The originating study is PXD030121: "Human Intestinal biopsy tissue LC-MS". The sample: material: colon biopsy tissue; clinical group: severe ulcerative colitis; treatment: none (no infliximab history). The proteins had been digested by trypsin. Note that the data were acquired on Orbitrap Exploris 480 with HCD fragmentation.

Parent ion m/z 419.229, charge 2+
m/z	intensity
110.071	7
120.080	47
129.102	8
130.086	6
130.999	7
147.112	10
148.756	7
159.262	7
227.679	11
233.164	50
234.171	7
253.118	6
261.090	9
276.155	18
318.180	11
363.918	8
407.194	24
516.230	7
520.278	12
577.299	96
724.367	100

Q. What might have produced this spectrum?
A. IFGLMEK
Confidence in the match: 0.99
Other candidates: none found

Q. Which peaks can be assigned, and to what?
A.
m/z 724.367: y6
m/z 577.299: y5
m/z 233.164: a2
m/z 120.080: Imm-F
m/z 407.194: y3
m/z 276.155: y2
m/z 520.278: y4
m/z 318.180: b3
m/z 147.112: y1
m/z 261.090: ME internal
m/z 129.102: y1-H2O
m/z 130.086: y1-NH3

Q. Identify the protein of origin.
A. Regulator of G-protein signaling 3 (RGS3, P49796), residues 1167 to 1173.

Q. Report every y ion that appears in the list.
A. y1, y2, y3, y4, y5 and y6.

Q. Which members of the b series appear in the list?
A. b3.

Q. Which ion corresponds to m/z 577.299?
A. The ion y5 accounts for m/z 577.299: the last 5 residues (GLMEK), charge 1+.